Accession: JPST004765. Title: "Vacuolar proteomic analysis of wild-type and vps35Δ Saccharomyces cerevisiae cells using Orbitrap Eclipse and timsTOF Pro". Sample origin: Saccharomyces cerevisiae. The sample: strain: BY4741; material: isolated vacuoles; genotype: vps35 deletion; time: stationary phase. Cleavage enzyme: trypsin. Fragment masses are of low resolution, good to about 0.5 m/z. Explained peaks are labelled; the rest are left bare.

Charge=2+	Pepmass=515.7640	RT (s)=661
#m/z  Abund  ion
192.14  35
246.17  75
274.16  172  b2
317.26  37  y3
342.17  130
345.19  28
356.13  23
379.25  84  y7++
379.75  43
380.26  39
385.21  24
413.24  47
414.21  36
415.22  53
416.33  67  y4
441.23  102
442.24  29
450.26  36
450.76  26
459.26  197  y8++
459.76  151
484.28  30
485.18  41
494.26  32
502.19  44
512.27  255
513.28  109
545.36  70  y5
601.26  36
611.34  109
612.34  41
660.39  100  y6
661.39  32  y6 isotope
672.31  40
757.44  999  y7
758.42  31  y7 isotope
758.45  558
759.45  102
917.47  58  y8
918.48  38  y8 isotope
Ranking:
1. IC(cam)PDEVAVK | near certain, 99%
Theoretical neutral mass: 1029.5165 Da | Share of listed intensity explained: 45% | Bonds covered: 6 of 8 | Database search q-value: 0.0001 | Source protein: Calcium-transporting ATPase 2 (PMC1, P38929) | Position in protein: 1119-1127 | Species: Saccharomyces cerevisiae | Neutral mass: 1029.513 Da